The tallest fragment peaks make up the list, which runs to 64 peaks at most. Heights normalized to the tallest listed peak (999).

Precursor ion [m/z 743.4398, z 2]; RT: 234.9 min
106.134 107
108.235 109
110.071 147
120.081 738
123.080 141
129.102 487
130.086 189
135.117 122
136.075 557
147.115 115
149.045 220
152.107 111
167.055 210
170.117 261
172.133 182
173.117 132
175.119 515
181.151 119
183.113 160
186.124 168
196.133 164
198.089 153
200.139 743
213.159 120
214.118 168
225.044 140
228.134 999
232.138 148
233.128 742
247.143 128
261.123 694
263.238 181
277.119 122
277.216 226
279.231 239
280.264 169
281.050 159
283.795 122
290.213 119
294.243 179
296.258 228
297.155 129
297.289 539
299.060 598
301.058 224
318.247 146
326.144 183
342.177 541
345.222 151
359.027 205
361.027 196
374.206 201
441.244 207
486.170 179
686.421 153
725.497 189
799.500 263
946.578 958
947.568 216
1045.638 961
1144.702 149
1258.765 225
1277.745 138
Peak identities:
120.081  imm F
175.119  y1
200.139  a2
228.134  b2
232.138  y2
342.177  b3
345.222  y3
441.244  b4
686.421  y6
799.500  y7
946.578  y8
1045.638  y9
1144.702  y10
1258.765  y11
Match: NLNVVFIVLEIGR 90%
Modified residues: none | Theoretical neutral mass: 1484.8715 Da | Precursor mass error: -4.3 ppm | Bond coverage: 9 of 12 | Organism: Homo sapiens | Measured neutral mass: 1484.865 Da | Order not fixed by the main ion series: N1-L2, V8-E10

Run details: The sample is from Homo sapiens. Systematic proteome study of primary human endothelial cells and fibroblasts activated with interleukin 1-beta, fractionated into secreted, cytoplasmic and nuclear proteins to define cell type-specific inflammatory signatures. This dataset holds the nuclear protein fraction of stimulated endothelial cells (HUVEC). The sample: strain: HUVEC (primary human umbilical vein endothelial cells); material: endothelial cells; treatment: interleukin 1-beta; extract: nuclear protein fraction; method: label-free DDA, Q Exactive. The proteins underwent trypsin digestion. Ion dissociation was performed by HCD.